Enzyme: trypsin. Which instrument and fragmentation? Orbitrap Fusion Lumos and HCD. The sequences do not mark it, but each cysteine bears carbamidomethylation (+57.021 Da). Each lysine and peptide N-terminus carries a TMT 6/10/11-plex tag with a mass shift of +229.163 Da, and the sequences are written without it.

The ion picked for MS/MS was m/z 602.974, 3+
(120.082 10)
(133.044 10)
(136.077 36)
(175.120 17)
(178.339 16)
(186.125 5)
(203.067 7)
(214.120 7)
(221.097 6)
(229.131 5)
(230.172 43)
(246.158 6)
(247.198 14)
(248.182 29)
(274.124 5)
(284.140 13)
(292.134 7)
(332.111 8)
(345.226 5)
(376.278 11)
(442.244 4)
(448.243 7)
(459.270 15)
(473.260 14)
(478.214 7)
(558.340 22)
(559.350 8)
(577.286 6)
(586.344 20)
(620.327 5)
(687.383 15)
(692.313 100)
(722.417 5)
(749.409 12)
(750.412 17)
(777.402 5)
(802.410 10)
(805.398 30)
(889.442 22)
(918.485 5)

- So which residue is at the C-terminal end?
  Arginine (R).

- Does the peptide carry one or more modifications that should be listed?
  Yes, namely dioxidation on W1.

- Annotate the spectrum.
  y1: 175.120
y2: 246.158
y3: 345.226
y4: 459.270
y5: 558.340
y6: 687.383
y7: 802.410
y8: 889.442
b1: 448.243
b2: 577.286
b3: 692.313
b4: 805.398
b5: 918.485
y2-17: 229.131
y4-17: 442.244
a4: 777.402
VN-28 internal: 186.125
SD internal: 203.067
VN internal: 214.120
SDE internal: 332.111
cleaved tag: 230.172

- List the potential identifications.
  W[+31.9898]EDILSDEVNVAR
Probability correct: 90%
Could also be: none

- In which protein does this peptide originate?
  Cartilage acidic protein 1 (CRTAC1, Q9NQ79, Homo sapiens), residues 157 to 169.

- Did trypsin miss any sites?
  The peptide contains none.

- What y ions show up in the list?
  y1, y2, y3, y4, y5, y6, y7 and y8.